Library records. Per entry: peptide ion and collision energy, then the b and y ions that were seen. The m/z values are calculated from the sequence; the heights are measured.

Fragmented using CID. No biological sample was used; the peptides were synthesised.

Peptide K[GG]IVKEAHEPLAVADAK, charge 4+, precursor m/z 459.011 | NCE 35
147.113, 1% <y1> / 202.611, 2% <y4^2> / 218.150, 22% <y2> / 252.145, 10% <y5^2> / 287.663, 3% <y6^2> /
333.177, 5% <y3> / 344.205, 1% <y7^2> / 350.529, 9% <b8^3> / 356.229, 3% <b2> / 356.721, 2% <b5^2> /
382.880, 6% <b9^3> / 392.732, 21% <y8^2> / 404.214, 34% <y4> / 420.575, 7% <b10^3> / 477.277, 4% <b12^3> /
493.272, 1% <y14^3> / 500.956, 4% <b13^3> / 503.282, 20% <y5> / 525.783, 12% <y10^2> / 530.966, 1% <y15^3> /
539.298, 11% <b14^3> / 561.301, 3% <y11^2> / 574.320, 100% <y6> / 625.822, 2% <y12^2> / 630.359, 20% <b10^2> /
665.878, 59% <b11^2> / 687.404, 3% <y7> / 689.870, 2% <y13^2> / 715.412, 14% <b12^2> / 750.930, 5% <b13^2> /
784.456, 4% <y8> / 795.946, 1% <y15^2>

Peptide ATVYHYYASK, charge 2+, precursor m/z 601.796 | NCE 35
173.092, 2% <b2> / 234.145, 6% <y2> / 272.160, 4% <b3> / 305.182, 8% <y3> / 384.687, 24% <y6^2> /
435.224, 5% <b4> / 449.708, 3% <b7^2> / 466.219, 46% <y7^2> / 468.245, 15% <y4> / 515.753, 100% <y8^2> /
528.743, 13% <b9^2> / 566.277, 41% <y9^2> / 572.283, 28% <b5> / 631.309, 44% <y5> / 735.346, 11% <b6> /
768.367, 86% <y6> / 898.409, 11% <b7> / 931.431, 78% <y7> / 969.446, 22% <b8> / 1030.499, 23% <y8> /
1056.479, 9% <b9>

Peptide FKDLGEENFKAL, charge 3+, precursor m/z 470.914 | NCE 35
203.139, 4% <y2> / 239.655, 1% <y4^2> / 276.171, 8% <b2> / 296.676, 6% <y5^2> / 331.234, 18% <y3> /
345.676, 15% <b6^2> / 361.198, 7% <y6^2> / 410.198, 39% <b7^2> / 425.719, 7% <y7^2> / 454.230, 19% <y8^2> /
478.302, 12% <y4> / 504.282, 9% <b4> / 510.772, 4% <y9^2> / 540.753, 10% <b9^2> / 561.303, 10% <b5> /
568.285, 19% <y10^2> / 592.345, 100% <y5> / 604.801, 13% <b10^2> / 632.333, 10% <y11^2> / 640.320, 71% <b11^2> /
690.346, 14% <b6> / 721.388, 9% <y6> / 819.388, 4% <b7>